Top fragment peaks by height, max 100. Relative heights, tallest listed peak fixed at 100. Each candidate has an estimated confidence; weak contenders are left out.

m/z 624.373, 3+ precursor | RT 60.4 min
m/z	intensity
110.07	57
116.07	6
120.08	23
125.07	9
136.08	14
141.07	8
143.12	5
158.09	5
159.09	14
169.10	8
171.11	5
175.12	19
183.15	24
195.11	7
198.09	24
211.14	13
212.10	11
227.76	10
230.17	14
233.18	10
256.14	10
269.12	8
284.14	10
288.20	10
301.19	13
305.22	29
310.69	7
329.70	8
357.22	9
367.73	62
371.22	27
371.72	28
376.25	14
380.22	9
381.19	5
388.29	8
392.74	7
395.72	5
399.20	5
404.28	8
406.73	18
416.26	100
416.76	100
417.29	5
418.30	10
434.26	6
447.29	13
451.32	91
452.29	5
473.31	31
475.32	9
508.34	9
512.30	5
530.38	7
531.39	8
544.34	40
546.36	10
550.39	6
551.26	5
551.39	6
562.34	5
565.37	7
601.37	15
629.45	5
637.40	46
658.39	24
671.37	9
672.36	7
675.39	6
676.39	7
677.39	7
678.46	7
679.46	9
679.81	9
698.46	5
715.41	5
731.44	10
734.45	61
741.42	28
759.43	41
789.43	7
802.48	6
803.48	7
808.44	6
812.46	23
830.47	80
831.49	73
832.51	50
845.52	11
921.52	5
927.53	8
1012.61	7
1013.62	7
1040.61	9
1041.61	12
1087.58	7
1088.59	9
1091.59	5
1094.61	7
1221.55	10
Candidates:
  (tmtpro)-PAAGGTAPLPPWK(tmtpro)	0.99
Mods: a TMTpro tag on the N-terminus and a TMTpro tag on K13 | Formula: C76[13C]14H141N17[15N]4O21 | Precursor neutral mass: 1870.097 Da | Residues the ladder does not order: P1-A2
Ions assigned: y1 = 451.32 | y2 = 637.40 | y3 = 734.45 | y3^2 = 367.73 | y4^2 = 416.26 | b2 = 473.31 | b3 = 544.34 | b4 = 601.37 | b5 = 658.39 | b6 = 759.43 | b7 = 830.47 | b8 = 927.53 | b9 = 1040.61 | y2-17^2 = 310.69 | b6-18 = 741.42 | b7-18 = 812.46 | a6 = 731.44 | a7 = 802.48 | a9 = 1012.61 | int. AP = 169.10 | int. PL-28 = 183.15 | int. PP = 195.11 | int. PL = 211.14 | int. PW-28 = 256.14 | int. PW = 284.14 | int. PPW = 381.19 | W immonium = 159.09 | whole tag = 305.22 | y4^2 iso1 = 416.76 | a9 iso1 = 1013.62 | b9 iso1 = 1041.61

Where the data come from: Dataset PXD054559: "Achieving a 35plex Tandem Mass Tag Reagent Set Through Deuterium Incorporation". Species of origin: Homo sapiens. Experimental condition: material: cells. Digestion: trypsin. Fragmented by HCD.